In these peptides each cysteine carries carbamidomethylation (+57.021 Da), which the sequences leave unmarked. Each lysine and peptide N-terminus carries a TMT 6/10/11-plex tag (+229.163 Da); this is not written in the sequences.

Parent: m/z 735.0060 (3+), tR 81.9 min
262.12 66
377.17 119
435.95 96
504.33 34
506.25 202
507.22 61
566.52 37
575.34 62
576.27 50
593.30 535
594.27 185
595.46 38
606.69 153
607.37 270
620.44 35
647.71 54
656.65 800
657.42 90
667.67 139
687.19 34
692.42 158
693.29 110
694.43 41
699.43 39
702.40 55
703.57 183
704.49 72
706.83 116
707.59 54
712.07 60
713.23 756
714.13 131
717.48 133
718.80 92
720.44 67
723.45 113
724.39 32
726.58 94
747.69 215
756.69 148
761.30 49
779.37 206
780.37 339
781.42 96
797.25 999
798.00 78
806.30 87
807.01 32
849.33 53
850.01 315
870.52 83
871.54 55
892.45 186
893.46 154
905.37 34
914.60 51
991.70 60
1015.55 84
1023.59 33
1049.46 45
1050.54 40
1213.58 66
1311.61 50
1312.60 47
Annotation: 262.12 is y2 +SR, 377.17 is y3 +N[Deamidated], 506.25 is y4 +E, 593.30 is y5 +S, 692.42 is y6 +V, 779.37 is y7 +S, 892.45 is y8 +L, 620.44 is b4, 780.37 is b5 +C, 1049.46 is b8 +PGD, 606.69 is b9^2 +Y, 1311.61 is b10 +V, 656.65 is b10^2, 713.23 is b11^2 +L, 756.69 is b12^2 +S, 806.30 is b13^2 +V, 575.34 is y5-18, 761.30 is y7-18, 797.25 is b13-18^2, 507.22 is y4 M+1, 594.27 is y5 M+1, 781.42 is b5 M+1, 1312.60 is b10 M+1
Peptide: DSSTCPGDYVLSVSEN[Deamidated]SR
Probability correct: 95%
Modifications: deamidation on N16; Elemental formula: C87[13C]4H144N23[15N]O37S; Theoretical neutral mass: 2201.9949 Da; Bond coverage: 11 of 17; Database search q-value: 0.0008; Protein's organism: Homo sapiens; Measured neutral mass: 2201.996 Da; Residues the ladder does not order: D1-T4, P6-D8, S17-R18

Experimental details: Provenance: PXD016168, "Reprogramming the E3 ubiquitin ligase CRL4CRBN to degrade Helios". Sampled organism(s): Homo sapiens. The sample: run type: fraction series; strain: Jurkat; material: cells; health: T-cell acute lymphoblastic leukemia cell line; time: 4 hours; tmt channels: vehicle (DMSO) x3, ALV1 1 µM, ALV2 1 µM; fraction: 24. Protease for the digest: trypsin. Mass spectrometer: Orbitrap Fusion Lumos. Fragmentation method: CID. Fragments were measured at unit resolution, so match them within 0.5 m/z.